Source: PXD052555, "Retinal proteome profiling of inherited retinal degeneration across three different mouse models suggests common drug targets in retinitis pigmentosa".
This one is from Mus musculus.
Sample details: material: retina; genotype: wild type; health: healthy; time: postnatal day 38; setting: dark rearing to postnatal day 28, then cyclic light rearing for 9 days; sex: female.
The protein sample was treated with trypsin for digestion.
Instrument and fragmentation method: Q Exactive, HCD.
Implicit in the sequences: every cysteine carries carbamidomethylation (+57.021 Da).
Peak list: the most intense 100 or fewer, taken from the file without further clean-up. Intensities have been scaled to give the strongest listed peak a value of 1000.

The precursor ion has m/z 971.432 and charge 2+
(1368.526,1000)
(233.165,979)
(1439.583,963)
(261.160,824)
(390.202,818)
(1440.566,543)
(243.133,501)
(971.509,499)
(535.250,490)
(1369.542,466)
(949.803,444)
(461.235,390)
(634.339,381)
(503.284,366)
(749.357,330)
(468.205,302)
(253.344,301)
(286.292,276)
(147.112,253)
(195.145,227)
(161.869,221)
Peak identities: 147.112 [y(1) +K], 535.250 [y(4) +DSW], 749.357 [y(6) +DV], 1368.526 [y(11)], 1439.583 [y(12) +A], 261.160 [b(2) +FL], 390.202 [b(3) +E], 503.284 [b(4) +L], 233.165 [a(2)], 243.133 [int LE], 1369.542 [y(11) isotope]
Best match: FLELACDSQEDVDSWK
ID confidence: 0.90
PTMs: only the fixed ones
Matched intensity: 66%
Bond coverage: 7 of 15
Protein: Dynamin-3 (Dnm3, Q8BZ98)
Residues: 598-613
Protein's organism: Mus musculus
Order taken from the database: F1-L2, C6-E10, D11-V12, D13-W15